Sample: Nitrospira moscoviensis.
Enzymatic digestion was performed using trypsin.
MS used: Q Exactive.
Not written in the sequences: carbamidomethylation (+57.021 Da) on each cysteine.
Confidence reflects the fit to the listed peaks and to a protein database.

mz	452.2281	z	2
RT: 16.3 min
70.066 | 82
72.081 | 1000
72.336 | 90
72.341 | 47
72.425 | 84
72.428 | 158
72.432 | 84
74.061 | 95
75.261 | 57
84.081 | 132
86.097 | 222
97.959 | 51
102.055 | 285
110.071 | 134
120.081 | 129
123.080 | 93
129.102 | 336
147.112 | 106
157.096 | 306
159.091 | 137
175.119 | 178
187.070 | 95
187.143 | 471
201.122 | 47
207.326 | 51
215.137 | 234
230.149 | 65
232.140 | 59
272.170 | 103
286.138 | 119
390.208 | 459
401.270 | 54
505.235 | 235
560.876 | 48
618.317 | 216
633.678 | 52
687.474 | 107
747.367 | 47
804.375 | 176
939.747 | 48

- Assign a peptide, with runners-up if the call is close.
  VGELDGTGR - 99%

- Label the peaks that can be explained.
  m/z 72.08: imm V
m/z 74.06: imm T
m/z 86.10: imm L/I
m/z 102.06: imm E
m/z 129.10: a2
m/z 157.10: b2
m/z 175.12: y1
m/z 187.07: int(GE)
m/z 232.14: y2
m/z 286.14: b3
m/z 390.21: y4
m/z 505.24: y5
m/z 618.32: y6
m/z 747.37: y7
m/z 804.38: y8

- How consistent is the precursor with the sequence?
  The m/z calculates to 452.2302, so the error is -4.5 ppm.

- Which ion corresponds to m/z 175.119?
  The signal at m/z 175.119 corresponds to y1, namely the last residue (R), charge 1+.